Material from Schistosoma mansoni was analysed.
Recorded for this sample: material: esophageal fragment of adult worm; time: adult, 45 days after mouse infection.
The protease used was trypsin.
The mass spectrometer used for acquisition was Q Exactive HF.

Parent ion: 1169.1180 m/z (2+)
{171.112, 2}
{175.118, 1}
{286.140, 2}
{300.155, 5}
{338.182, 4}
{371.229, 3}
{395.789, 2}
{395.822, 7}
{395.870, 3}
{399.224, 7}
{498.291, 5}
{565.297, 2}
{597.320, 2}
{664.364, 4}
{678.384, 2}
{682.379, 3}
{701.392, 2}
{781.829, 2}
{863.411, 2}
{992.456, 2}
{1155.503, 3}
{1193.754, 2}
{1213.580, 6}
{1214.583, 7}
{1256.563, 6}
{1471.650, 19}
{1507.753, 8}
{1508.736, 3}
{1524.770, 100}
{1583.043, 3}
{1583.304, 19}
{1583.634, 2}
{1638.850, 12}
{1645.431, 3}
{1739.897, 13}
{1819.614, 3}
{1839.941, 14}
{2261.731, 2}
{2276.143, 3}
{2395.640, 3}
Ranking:
1. LGEVVTTIPTIGFNVETVEYR: 90%
PTMs: none
Elemental formula: C106H169N25O34
Cleavages seen: 8 of 20
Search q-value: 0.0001
Source protein: ADP-ribosylation factor (A0A3Q0KE19)
Position in protein: 39-59
Neutral mass: 2336.221 Da
Stretches of unproven order: L1-G2, T6-I8, P9-I11, G12-E19
Labelled peaks:
{171.112, 2} "b2"
{175.118, 1} "y1"
{286.140, 2} "int GEV"
{300.155, 5} "b3"
{338.182, 4} "y2"
{371.229, 3} "a4"
{395.789, 2} "?"
{395.822, 7} "?"
{395.870, 3} "?"
{399.224, 7} "b4"
{498.291, 5} "b5"
{565.297, 2} "?"
{597.320, 2} "?"
{664.364, 4} "?"
{678.384, 2} "?"
{682.379, 3} "b7-18"
{701.392, 2} "?"
{781.829, 2} "?"
{863.411, 2} "?"
{992.456, 2} "y8-17"
{1155.503, 3} "?"
{1193.754, 2} "?"
{1213.580, 6} "y10"
{1214.583, 7} "y10 iso1"
{1256.563, 6} "?"
{1471.650, 19} "?"
{1507.753, 8} "y13-17"
{1508.736, 3} "?"
{1524.770, 100} "y13"
{1583.043, 3} "?"
{1583.304, 19} "?"
{1583.634, 2} "?"
{1638.850, 12} "?"
{1645.431, 3} "?"
{1739.897, 13} "?"
{1819.614, 3} "?"
{1839.941, 14} "y16"
{2261.731, 2} "?"
{2276.143, 3} "?"
{2395.640, 3} "?"